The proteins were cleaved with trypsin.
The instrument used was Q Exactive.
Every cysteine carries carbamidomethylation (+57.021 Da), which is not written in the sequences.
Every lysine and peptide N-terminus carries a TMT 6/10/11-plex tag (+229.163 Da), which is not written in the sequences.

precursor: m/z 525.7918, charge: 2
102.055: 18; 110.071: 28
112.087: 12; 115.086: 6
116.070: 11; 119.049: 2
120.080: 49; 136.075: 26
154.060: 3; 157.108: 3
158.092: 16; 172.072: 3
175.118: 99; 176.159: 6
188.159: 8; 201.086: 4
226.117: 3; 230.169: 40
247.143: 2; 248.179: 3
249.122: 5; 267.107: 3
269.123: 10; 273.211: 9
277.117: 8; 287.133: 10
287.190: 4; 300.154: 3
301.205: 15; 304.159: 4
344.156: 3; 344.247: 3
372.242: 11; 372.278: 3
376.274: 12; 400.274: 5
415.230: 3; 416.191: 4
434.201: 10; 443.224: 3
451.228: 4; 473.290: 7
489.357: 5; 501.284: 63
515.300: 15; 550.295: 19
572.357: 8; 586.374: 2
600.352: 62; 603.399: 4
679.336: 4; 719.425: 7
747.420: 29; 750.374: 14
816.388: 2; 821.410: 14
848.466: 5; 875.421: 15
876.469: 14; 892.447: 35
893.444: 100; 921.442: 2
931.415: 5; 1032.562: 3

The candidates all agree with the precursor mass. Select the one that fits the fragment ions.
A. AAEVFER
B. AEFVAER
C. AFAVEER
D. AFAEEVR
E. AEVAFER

Answer: A, AAEVFER.

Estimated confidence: 0.99
Assignments: 102.055 = imm. E | 112.087 = imm. R-17 | 120.080 = imm. F | 157.108 = y1-18 | 158.092 = y1-17 | 175.118 = y1 | 201.086 = int AE | 230.169 = tag ion | 247.143 = int VF | 249.122 = int FE-28 | 273.211 = a1 | 277.117 = int FE | 287.133 = y2-17 | 300.154 = int AEV | 301.205 = b1 | 304.159 = y2 | 344.247 = a2 | 372.242 = b2 | 434.201 = y3-17 | 451.228 = y3 | 473.290 = a3 | 501.284 = b3 | 550.295 = y4 | 572.357 = a4 | 600.352 = b4 | 679.336 = y5 | 719.425 = a5 | 747.420 = b5 | 750.374 = y6 | 848.466 = a6 | 876.469 = b6